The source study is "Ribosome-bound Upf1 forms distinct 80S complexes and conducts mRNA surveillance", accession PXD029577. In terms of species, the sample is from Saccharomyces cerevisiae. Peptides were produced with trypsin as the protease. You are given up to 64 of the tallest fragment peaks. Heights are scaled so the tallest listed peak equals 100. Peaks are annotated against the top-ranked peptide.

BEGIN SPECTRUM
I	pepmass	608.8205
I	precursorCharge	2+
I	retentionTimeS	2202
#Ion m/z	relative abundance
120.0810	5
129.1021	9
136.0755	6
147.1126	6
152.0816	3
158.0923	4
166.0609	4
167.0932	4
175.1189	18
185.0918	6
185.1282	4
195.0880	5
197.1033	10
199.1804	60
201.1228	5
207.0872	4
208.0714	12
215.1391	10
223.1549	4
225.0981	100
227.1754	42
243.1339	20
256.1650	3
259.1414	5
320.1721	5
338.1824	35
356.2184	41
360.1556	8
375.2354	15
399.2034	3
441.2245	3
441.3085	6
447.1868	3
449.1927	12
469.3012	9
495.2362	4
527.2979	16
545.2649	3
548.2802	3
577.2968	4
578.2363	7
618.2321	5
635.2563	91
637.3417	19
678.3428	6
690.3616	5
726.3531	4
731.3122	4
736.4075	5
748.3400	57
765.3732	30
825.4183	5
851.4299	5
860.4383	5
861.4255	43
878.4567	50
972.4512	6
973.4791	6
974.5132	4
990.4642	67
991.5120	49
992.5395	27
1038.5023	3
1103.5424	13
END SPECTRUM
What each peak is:
  635.26 y5
  990.46 y8
  199.18 a2
  748.34 y6
  861.43 y7
  227.18 b2
  356.22 b3
  243.13 int. LE
  175.12 y1
  1103.54 y9
  449.19 y3
  215.14 int. LE-CO
  469.30 b4
  578.24 y4
  972.45 y8-H2O
  441.31 a4
  618.23 y5-NH3
  158.09 y1-NH3
  731.31 y6-NH3
Proposed peptides: {"ILELIGEC(cam)NR": 0.99}
Molecular formula: C51H89N15O17S; Theoretical neutral mass: 1215.6282 Da; Bond coverage: 8 of 9; Species: Saccharomyces cerevisiae; Order taken from the database: C8-N9